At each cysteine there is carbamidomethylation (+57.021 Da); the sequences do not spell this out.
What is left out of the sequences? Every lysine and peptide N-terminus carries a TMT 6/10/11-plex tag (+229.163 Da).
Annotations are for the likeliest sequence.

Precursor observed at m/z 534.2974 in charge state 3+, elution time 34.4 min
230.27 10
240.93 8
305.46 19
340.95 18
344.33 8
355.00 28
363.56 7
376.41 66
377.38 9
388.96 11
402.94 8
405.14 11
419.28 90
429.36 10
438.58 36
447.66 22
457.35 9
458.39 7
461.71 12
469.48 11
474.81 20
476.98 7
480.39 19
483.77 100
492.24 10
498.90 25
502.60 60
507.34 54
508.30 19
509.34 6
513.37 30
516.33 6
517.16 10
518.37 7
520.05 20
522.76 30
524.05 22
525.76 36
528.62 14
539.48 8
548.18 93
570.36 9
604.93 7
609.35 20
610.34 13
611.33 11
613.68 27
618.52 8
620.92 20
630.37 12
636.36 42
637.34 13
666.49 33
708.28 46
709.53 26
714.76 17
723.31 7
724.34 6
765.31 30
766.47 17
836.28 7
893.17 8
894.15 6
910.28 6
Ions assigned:
| m/z | ion |
|---|---|
| 376.41 | y1 +K |
| 507.34 | y2 +M |
| 636.36 | y3 +E |
| 765.31 | y4 +E |
| 447.66 | y5++ +Q |
| 480.39 | b2 +IH |
| 240.93 | b2++ |
| 609.35 | b3 +E |
| 305.46 | b3++ |
| 708.28 | b4 +V |
| 355.00 | b4++ |
| 548.18 | b7++ +QEE |
| 613.68 | b8++ +M |
| 528.62 | p-H2O+++ |
| 377.38 | y1 M+1 |
| 508.30 | y2 M+1 |
| 637.34 | y3 M+1 |
| 766.47 | y4 M+1 |
Rank 1: IHEVQEEMK (0.98)
Molecular formula: C64[13C]8H119N15[15N]2O21S
Theoretical neutral mass: 1599.8696 Da
Precursor error: +0.5 ppm
Intensity explained: 39%
From protein: Ubiquitin conjugation factor E4 B (UBE4B, O95155)
Residues: 1048-1056
Measured neutral mass: 1599.870 Da
Order not shown by the fragments: I1-H2

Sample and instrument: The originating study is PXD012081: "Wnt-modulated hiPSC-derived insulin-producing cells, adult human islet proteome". The sample under study is from Homo sapiens. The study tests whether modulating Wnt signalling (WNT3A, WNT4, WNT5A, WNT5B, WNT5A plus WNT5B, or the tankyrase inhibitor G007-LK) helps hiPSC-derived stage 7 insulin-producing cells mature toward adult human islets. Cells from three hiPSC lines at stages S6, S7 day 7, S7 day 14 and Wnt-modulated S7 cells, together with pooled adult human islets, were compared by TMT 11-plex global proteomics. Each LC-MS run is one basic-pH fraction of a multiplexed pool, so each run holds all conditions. Protease used: trypsin. Instrument: Orbitrap Fusion (fragmentation by CID). Fragment tolerance: 0.5 m/z.